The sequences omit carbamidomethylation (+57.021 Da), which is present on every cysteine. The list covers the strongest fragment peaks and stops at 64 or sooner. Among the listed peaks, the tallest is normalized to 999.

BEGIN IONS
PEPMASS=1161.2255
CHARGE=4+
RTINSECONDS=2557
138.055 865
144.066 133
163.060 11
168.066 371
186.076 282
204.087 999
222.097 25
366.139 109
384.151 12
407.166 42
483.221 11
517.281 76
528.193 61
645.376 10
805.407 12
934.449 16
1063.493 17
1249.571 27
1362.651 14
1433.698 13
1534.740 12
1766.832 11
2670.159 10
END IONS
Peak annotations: none
Proposed peptide: unassigned

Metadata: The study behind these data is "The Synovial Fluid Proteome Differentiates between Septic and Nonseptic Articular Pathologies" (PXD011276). Organism of origin: Equus caballus. Recorded for this sample: material: synovial fluid; health: healthy; collection: post mortem, abattoir; extract: ProteoMiner low-abundance protein enrichment, on-bead tryptic digest. The protease used was trypsin. Mass spectrometer used: Q Exactive.